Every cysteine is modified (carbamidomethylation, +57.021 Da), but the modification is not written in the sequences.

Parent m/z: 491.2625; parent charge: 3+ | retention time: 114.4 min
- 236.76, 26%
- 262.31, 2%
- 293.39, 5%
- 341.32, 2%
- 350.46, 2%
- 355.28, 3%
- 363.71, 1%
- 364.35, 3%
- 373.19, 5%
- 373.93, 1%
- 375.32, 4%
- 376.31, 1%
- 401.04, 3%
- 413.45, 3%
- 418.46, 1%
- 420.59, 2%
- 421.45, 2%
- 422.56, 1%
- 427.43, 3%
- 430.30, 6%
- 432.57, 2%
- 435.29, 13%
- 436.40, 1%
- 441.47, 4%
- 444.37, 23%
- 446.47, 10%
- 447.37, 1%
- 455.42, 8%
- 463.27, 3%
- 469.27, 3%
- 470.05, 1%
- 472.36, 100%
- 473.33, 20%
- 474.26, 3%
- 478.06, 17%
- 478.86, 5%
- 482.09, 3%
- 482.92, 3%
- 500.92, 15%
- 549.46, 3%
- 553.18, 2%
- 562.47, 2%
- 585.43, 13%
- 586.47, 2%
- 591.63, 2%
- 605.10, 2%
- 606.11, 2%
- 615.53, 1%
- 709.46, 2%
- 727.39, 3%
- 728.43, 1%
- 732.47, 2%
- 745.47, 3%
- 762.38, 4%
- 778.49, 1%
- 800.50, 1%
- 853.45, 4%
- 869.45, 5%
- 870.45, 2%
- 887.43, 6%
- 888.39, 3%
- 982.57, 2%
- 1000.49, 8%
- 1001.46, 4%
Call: ELHSLFCLPLSR
Confidence: 0.99
Alternative assignments: -
Modified residues: only the fixed ones; Formula: C66H106N18O18S; Calculated monoisotopic mass: 1470.7653 Da; Precursor error: +0.2 ppm; Bonds covered: 5 of 11; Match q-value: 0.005; Observed mass: 1470.766 Da; Residues whose order the peaks leave open: E1-F6, S11-R12
Identified fragments:
236.76 y4^2
262.31 y2
355.28 b6-18^2
373.19 y6^2
375.32 y3
376.31 y3+i
435.29 b7-18^2
444.37 b7^2
472.36 y4
473.33 y4+i
500.92 b8^2
549.46 b9^2
585.43 y5
586.47 y5+i
727.39 b6
728.43 b6+i
745.47 y6
869.45 b7-18
870.45 b7-18+i
887.43 b7
888.39 b7+i
1000.49 b8
1001.46 b8+i

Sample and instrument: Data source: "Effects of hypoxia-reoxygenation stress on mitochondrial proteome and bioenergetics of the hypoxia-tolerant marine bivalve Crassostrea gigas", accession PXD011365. This sample is of Magallana gigas origin. Sample conditions: material: gill mitochondria; extract: phosphoprotein-enriched mitochondrial proteins. Digested with trypsin. Fragment ions were generated by CID. Expect fragment mass errors of up to 0.5 m/z.